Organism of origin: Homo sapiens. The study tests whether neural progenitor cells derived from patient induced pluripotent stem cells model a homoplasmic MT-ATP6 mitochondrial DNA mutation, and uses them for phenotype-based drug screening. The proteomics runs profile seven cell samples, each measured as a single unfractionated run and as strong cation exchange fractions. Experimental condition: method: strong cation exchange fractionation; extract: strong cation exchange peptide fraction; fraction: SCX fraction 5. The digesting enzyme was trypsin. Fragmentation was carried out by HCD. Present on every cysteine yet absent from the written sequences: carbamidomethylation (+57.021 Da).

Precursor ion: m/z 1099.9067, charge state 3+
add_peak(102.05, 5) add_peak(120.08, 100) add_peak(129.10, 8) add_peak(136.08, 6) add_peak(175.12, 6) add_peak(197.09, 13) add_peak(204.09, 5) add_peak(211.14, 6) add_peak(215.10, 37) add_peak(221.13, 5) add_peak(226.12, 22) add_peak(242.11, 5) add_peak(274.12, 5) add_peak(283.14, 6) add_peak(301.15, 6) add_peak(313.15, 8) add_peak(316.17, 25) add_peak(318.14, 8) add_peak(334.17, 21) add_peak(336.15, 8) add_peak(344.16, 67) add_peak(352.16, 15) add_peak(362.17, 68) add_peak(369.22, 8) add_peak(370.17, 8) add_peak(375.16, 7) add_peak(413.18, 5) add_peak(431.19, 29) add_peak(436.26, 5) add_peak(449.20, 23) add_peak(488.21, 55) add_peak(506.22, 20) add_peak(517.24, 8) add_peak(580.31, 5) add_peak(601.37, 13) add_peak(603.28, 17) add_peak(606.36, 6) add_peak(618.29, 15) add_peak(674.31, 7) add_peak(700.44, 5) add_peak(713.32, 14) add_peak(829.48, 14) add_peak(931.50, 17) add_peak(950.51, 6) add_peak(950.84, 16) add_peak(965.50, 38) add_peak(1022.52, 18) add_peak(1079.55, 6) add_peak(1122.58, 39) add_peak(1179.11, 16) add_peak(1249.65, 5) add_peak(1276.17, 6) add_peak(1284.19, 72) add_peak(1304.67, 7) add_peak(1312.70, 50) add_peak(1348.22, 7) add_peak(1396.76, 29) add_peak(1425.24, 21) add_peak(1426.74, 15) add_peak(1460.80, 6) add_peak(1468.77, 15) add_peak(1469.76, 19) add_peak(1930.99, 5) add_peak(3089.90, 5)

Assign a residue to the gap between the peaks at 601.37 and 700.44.
The distance between the peaks is 99.07, which fits the residue mass of valine (V), 99.07.

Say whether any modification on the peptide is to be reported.
Yes: acetylation on the N-terminus.

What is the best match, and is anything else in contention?
1) [Acetyl]-ATFSGPAGPILSLNPQEDVEFQKEVAQVRK	0.99

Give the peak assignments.
- 601.37: y5
- 700.44: y6
- 829.48: y7
- 1460.80: y12
- 965.50: y16++
- 1022.52: y17++
- 1122.58: y19++
- 1179.11: y20++
- 1284.19: y22++
- 1312.70: y23++
- 1348.22: y24++
- 1396.76: y25++
- 1425.24: y26++
- 1468.77: y27++
- 215.10: b2
- 362.17: b3
- 449.20: b4
- 506.22: b5
- 603.28: b6
- 674.31: b7
- 129.10: y1-H2O
- 197.09: b2-H2O
- 344.16: b3-H2O
- 431.19: b4-H2O
- 488.21: b5-H2O
- 713.32: b8-H2O
- 334.17: a3
- 211.14: int. PI
- 226.12: int. PQ
- 242.11: int. SGP
- 283.14: int. GPAG
- 313.15: int. SGPA
- 318.14: int. TFS-H2O
- 336.15: int. TFS
- 436.26: int. PAGPI
- 102.05: immonium E
- 120.08: immonium F

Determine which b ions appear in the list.
b2, b3, b4, b5, b6 and b7.